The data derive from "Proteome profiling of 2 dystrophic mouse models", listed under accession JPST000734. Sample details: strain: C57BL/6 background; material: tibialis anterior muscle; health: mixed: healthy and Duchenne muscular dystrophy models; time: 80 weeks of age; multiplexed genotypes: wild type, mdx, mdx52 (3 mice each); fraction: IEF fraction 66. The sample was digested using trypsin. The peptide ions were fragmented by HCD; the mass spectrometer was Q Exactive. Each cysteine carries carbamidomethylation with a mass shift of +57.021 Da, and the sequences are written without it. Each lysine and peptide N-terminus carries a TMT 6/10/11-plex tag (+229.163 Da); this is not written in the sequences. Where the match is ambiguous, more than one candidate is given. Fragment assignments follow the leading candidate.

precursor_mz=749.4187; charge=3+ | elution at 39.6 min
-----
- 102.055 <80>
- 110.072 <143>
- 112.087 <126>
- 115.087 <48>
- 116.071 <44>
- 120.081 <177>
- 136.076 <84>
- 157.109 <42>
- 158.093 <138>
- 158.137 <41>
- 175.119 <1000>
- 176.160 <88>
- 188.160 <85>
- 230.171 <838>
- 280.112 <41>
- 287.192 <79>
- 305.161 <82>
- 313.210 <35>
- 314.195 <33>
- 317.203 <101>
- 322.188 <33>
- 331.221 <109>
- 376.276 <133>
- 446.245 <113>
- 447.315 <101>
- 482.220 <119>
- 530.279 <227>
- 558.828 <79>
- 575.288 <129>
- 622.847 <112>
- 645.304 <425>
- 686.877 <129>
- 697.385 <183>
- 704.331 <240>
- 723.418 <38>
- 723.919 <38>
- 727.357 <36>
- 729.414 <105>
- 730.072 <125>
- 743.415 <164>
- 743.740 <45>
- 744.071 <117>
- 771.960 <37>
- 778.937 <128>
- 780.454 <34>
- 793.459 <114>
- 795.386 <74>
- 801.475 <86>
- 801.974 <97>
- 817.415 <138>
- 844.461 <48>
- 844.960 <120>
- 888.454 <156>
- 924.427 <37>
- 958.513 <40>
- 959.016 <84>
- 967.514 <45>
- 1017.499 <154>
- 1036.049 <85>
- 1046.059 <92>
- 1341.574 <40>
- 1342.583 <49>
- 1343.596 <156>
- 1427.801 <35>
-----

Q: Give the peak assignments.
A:
175.119: y1
331.221: y2
801.475: y11^2
287.192: b1
530.279: b3
645.304: b4
622.847: b7^2
686.877: b8^2
743.415: b9^2
778.937: b10^2
844.461: b11^2
958.513: b13^2
157.109: y1-H2O
158.093: y1-NH3
313.210: y2-H2O
314.195: y2-NH3
743.740: parent-NH3^3
102.055: E immonium
112.087: R-NH3 immonium
230.171: whole tag
744.071: parent-NH3^3 13C
801.974: y11^2 13C
959.016: b13^2 13C

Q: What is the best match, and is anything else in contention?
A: GQDDLKEQLAMVERR (prob. 99%)
Probably co-isolated: SEEELAECFR, charge 2, m/z 749.86; its peaks: y2 322.188, b2 446.245, y3 482.220, b3 575.288, b4 704.331, y6 795.386, b5 817.415, b6 888.454, y7 924.427, b7 1017.499